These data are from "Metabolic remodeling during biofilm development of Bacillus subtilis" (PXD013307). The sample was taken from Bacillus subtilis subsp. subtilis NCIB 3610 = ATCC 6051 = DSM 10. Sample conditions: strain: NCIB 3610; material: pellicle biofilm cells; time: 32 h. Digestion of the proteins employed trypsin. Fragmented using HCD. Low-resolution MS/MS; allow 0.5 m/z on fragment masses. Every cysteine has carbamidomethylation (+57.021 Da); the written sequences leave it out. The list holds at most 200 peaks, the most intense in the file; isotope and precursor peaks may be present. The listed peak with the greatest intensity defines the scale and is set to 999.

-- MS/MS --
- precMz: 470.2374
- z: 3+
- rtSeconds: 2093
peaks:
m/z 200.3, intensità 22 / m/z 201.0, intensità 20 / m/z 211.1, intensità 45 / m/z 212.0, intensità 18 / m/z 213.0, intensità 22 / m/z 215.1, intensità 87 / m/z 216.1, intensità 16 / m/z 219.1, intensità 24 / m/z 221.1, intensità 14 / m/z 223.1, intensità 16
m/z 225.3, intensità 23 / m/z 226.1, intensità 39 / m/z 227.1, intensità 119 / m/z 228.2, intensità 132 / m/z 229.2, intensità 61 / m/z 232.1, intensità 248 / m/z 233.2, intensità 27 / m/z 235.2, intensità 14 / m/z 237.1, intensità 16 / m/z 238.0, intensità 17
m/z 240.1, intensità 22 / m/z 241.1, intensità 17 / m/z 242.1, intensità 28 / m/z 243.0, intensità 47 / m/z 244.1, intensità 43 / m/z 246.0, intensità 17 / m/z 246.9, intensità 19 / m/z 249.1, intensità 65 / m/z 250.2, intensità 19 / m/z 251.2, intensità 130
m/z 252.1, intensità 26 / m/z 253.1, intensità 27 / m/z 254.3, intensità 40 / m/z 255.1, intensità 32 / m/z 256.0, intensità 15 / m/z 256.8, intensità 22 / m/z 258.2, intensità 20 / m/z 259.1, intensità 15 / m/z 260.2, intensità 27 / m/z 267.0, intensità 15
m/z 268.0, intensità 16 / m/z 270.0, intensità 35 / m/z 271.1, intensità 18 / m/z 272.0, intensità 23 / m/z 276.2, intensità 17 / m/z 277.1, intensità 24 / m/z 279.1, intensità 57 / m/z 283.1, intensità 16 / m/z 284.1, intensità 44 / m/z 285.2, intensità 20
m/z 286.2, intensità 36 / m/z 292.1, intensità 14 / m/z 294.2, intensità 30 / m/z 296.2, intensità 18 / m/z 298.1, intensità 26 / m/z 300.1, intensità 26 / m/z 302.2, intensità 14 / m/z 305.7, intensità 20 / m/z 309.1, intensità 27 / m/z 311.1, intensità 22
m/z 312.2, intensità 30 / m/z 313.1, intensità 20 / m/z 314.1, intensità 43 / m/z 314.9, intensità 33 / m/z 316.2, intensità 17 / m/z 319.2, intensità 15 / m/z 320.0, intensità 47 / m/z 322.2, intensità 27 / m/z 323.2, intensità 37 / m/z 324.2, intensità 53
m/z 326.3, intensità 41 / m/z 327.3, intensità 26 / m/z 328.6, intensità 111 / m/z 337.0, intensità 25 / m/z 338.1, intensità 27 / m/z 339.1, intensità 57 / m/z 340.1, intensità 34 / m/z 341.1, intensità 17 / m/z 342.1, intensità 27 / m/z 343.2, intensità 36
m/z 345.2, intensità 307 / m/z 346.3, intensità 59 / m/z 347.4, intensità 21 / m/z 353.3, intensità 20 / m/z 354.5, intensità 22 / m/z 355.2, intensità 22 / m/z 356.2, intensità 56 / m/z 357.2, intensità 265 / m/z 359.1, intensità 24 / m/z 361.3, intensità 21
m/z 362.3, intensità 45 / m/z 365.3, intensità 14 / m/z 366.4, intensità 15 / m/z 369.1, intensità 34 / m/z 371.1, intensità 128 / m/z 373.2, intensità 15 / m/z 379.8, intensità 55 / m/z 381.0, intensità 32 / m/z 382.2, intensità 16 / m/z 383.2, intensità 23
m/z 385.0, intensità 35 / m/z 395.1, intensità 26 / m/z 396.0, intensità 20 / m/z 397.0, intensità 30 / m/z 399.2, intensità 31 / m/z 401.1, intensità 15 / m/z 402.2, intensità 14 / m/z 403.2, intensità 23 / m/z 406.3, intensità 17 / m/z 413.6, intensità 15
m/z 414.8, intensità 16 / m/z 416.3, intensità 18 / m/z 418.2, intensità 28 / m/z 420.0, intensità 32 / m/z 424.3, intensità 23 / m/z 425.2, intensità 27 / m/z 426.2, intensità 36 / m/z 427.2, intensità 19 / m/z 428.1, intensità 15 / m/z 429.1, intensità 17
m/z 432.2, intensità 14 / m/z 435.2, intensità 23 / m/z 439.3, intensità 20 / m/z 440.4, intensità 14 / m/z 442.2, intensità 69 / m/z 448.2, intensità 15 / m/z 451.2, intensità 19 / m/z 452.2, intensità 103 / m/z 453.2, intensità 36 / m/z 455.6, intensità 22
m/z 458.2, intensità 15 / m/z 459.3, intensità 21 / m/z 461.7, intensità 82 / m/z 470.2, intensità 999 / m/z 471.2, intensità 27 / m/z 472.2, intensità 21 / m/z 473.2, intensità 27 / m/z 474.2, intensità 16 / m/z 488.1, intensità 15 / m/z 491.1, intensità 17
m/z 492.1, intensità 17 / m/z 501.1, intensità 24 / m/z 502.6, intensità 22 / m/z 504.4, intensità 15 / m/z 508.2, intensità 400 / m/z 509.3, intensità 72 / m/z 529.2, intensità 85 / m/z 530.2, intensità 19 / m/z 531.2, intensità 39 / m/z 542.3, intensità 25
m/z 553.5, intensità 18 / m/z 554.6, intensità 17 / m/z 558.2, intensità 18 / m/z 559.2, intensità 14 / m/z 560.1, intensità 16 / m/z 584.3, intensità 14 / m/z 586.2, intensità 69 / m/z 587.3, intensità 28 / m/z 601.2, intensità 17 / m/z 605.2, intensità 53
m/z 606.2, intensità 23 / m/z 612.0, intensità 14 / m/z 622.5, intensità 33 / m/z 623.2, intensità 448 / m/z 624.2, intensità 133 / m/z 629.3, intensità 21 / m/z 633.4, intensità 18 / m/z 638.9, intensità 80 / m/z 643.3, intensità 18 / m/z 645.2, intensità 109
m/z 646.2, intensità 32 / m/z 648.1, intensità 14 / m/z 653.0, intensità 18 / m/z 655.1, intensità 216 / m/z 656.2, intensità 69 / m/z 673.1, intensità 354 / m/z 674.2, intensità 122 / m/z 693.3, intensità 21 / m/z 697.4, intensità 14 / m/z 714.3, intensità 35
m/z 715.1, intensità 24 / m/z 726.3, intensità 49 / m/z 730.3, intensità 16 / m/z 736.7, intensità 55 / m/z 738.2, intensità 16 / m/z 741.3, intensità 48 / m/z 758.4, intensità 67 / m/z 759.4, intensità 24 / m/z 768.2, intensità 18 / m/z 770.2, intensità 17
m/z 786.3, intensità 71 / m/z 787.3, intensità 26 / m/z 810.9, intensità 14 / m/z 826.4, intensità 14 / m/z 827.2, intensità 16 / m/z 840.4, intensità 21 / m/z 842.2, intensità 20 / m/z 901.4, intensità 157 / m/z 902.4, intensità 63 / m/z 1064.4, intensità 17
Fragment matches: 232.1 (y2); 328.6 (b6-NH3 2+ or b6-H2O 2+); 343.2 (b2); 345.2 (y3); 442.2 (b8-H2O 2+); 508.2 (y4); 509.3 (y4 13C); 529.2 (b4); 530.2 (b4 13C); 586.2 (b5); 587.3 (b5 13C); 623.2 (y5); 624.2 (y5 13C); 673.1 (b6); 674.2 (b6 13C); 786.3 (b7); 787.3 (b7 13C); 901.4 (b8); 902.4 (b8 13C); 1064.4 (b9)
Match: WRADGSLDYIGR [99%]
Chemical formula: C62H93N19O19; Error: +0.6 ppm; Intensity explained: 30%; Cleavages seen: 8 of 11; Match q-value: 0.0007; Protein's organism: Bacillus subtilis; Order not fixed by the main ion series: W1-R2, A3-D4, G11-R12